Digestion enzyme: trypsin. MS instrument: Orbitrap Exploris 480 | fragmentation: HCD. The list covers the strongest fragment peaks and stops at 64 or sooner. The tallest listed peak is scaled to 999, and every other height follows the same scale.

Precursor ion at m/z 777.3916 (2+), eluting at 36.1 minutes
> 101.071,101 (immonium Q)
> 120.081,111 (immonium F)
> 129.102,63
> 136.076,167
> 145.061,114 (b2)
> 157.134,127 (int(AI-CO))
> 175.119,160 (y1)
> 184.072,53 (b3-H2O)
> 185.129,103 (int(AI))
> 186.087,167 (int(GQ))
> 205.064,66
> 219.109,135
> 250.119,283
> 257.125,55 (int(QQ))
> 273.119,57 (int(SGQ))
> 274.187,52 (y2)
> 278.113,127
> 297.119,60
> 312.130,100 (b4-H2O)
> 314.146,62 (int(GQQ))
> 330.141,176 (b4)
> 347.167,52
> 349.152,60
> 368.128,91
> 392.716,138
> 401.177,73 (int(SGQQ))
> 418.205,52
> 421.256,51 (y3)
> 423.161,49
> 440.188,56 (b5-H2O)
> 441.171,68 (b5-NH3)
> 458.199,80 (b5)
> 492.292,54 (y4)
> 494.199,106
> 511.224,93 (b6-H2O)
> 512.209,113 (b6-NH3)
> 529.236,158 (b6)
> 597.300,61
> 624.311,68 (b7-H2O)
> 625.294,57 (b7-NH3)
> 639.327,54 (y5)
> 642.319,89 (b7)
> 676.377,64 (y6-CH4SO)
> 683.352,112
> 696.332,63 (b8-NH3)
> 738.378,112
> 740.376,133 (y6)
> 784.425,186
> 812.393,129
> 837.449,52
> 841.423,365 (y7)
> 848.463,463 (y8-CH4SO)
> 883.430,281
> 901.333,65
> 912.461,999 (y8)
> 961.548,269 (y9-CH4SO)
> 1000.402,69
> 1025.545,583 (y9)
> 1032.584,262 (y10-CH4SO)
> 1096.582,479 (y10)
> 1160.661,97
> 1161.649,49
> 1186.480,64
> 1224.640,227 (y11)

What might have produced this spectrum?
GSGQQAIATTM[Oxidation]AFVR
Probability: 0.99

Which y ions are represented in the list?
y1, y2, y3, y4, y5, y6, y7, y8, y9, y10 and y11.

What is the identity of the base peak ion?
The ion observed at m/z 912.461 is y8. It represents the last 8 residues (ATTMAFVR), charge 1+.

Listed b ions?
b2, b4, b5, b6 and b7.

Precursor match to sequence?
The error is +1.2 ppm, given a calculated m/z of 777.3907.